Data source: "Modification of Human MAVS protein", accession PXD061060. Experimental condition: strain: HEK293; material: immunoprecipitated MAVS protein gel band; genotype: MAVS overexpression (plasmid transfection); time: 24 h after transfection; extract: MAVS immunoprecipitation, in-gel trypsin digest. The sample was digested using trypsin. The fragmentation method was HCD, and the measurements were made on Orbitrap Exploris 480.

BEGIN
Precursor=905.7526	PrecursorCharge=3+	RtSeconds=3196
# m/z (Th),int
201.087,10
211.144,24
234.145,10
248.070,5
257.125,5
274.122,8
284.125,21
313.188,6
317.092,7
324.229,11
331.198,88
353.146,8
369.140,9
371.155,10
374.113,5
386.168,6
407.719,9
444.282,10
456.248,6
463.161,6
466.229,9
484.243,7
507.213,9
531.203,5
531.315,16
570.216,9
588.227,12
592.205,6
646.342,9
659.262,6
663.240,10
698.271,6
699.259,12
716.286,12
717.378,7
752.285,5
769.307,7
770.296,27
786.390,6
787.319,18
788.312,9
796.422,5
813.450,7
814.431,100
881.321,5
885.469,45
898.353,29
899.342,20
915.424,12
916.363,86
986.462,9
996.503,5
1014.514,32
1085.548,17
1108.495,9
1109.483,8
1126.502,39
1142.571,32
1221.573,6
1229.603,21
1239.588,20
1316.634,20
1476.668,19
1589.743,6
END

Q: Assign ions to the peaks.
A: y2 +SK = 234.145; y3 +P = 331.198; y4 +L = 444.282; y5 +S = 531.315; y6 +N(+0.98) = 646.342; y7 +A = 717.378; y8 +P = 814.431; y8++ = 407.719; y9 +A = 885.469; y10 +E = 1014.514; y11 +A = 1085.548; y12 +G = 1142.571; y13 +S = 1229.603; y14 +S = 1316.634; y15 +C(+57.02) = 1476.668; y16 +I = 1589.743; b3 +QGA = 257.125; b4 +E = 386.168; b6 +SD = 588.227; b7 +Q = 716.286; b8 +A = 787.319; b9 +E = 916.363; b11 +PI = 1126.502; b12 +I = 1239.588; y3-H2O = 313.188; y8-H2O = 796.422; y10-H2O = 996.503; b4-NH3 = 369.140; b6-H2O = 570.216; b7-H2O = 698.271; b7-NH3 = 699.259; b8-H2O = 769.307; b8-NH3 = 770.296; b9-H2O = 898.353; b9-NH3 = 899.342; b11-H2O = 1108.495; b11-NH3 = 1109.483; b12-H2O = 1221.573; internal-AE = 201.087; internal-PI = 211.144; internal-C(+57.02)S = 248.070; internal-IC(+57.02) = 274.122; internal-PAN(+0.98) = 284.125; internal-PII = 324.229; internal-PAN(+0.98)S = 371.155; internal-PAN(+0.98)SL = 484.243

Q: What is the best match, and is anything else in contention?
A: QGAESDQAEPIIC(+57.02)SSGAEAPAN(+0.98)SLPSK, very strong, 99%

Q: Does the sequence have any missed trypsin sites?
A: It has none.

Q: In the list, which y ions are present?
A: y2, y3, y4, y5, y6, y7, y8, y9, y10, y11, y12, y13, y14, y15 and y16.

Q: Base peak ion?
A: m/z 814.431: y8, the last 8 residues (PANSLPSK), charge 1+.